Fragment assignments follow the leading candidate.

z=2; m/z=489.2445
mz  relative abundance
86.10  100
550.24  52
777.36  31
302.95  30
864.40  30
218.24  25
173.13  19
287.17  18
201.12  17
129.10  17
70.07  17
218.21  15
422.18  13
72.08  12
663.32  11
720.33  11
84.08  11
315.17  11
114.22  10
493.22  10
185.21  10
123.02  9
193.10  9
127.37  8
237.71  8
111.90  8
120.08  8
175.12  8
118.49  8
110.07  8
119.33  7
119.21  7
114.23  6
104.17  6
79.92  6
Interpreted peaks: 175.12 = y1 | 422.18 = y4 | 493.22 = y5 | 550.24 = y6 | 663.32 = y7 | 777.36 = y9 | 864.40 = y10 | 201.12 = b2 | 315.17 = b4 | 173.13 = a2 | 287.17 = a4 | 86.10 = Imm-L/I
Best hit: LSGGLGAGSCR [99%]
Chemical formula: C38H68N14O14S | Monoisotopic mass: 976.4760 Da | Error: -1.6 ppm | Explained intensity: 55% | Bonds covered: 7 of 10 | Measured neutral mass: 976.474 Da | Order not shown by the fragments: G8-C10

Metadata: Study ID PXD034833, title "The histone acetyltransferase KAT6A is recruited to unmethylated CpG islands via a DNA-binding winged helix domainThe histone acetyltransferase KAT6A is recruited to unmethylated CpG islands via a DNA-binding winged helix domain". Origin (species): Homo sapiens. Recorded for this sample: strain: HEK293; material: cells; extract: FLAG immunoprecipitation. Peptides were produced with trypsin as the protease. Instrument: Q Exactive HF (fragmentation by HCD).